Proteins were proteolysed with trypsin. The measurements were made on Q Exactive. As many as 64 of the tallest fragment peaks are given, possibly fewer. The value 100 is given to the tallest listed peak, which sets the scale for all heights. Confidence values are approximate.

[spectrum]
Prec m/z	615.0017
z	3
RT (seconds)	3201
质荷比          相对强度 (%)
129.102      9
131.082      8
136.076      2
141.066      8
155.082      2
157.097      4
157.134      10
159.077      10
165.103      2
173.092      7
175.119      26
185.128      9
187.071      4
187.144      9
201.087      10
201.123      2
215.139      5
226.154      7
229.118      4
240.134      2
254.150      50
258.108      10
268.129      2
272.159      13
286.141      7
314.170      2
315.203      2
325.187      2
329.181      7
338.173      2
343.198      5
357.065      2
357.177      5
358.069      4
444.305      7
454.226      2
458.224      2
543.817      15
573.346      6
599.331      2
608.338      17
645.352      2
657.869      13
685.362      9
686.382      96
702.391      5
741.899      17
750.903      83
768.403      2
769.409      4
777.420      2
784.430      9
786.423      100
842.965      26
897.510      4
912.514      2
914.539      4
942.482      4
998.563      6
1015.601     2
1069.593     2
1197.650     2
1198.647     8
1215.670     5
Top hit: GTLAEGVEATLVEELRR 99%
Modified residues: none
Precursor error: -0.8 ppm
Observed mass: 1841.983 Da
Residues whose order the peaks leave open: G1-T2, L11-V12, L15-R16
Explained peaks: {"786.423": "y14(2+)", "686.382": "y12(2+)", "750.903": "y13(2+)", "254.150": "b3-18", "175.119": "y1", "842.965": "y15(2+)", "741.899": "y13-18(2+)", "608.338": "y10(2+)", "543.817": "y9(2+)", "657.869": "y11(2+)", "272.159": "b3", "201.087": "AE internal", "258.108": "AEG internal", "159.077": "b2", "157.134": "LA-28 internal", "784.430": "y6-17", "685.362": "y5-17", "129.102": "GV-28 internal", "185.128": "LA internal", "187.144": "TL-28 internal", "141.066": "b2-18", "1198.647": "y10-17", "131.082": "a2", "286.141": "EGV internal", "173.092": "AT internal", "444.305": "y3", "998.563": "y8-17", "573.346": "y4", "343.198": "b4", "1215.670": "y10", "702.391": "y5", "357.177": "AEGV internal", "215.139": "TL internal", "897.510": "y7-17", "157.097": "GV internal", "187.071": "EG internal", "914.539": "y7", "229.118": "VE internal", "315.203": "a4", "454.226": "b5-18", "314.170": "LAE internal", "1069.593": "y9-17", "1197.650": "y10-18", "1015.601": "y8", "268.129": "EGV-18 internal", "155.082": "AT-18 internal", "777.420": "y14-18(2+)", "599.331": "y10-18(2+)", "201.123": "VE-28 internal", "325.187": "b4-18"}